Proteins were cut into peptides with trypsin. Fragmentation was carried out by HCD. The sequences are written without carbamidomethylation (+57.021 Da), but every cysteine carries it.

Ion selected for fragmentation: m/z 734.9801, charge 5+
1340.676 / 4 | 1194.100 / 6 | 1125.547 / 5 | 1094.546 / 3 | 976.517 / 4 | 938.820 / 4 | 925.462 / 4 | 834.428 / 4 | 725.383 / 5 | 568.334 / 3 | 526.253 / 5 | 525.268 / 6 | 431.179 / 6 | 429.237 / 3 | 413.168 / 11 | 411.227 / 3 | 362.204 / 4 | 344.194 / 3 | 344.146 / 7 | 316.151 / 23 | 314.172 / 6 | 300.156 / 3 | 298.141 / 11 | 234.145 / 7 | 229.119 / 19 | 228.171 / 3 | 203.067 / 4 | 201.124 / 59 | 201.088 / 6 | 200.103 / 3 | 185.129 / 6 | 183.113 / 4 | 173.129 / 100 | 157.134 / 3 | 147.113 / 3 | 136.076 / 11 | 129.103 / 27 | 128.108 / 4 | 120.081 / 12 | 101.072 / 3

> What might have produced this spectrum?
  SLDLDSIIAEVKAQYEDIAQKSKAEAESLYQSK | confident

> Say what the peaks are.
y1 147.113
y2 234.145
y3 362.204
y4 525.268
y6 725.383
y8 925.462
y10 1125.547
y12 1340.676
y15++ 834.428
y19++ 1094.546
y21++ 1194.100
y25+++ 938.820
y26+++ 976.517
b2 201.124
b3 316.151
b4 429.237
y1-H2O 129.103
y3-H2O 344.194
b2-H2O 183.113
b3-H2O 298.141
b4-H2O 411.227
b5-H2O 526.253
a2 173.129
int IA-CO 157.134
int IA 185.129
int AQ 200.103
int AE 201.088
int DS 203.067
int VK 228.171
int LD 229.119
int AEV 300.156
int IAE 314.172
int DLD 344.146
int DLDS 431.179
imm. Q 101.072
imm. Y 136.076

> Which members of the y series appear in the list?
y1, y2, y3, y4, y6, y8, y10, y12, y15, y19, y21, y25 and y26.

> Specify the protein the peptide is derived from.
Keratin, type II cytoskeletal 1 (KRT1, P04264), residues 344 to 376.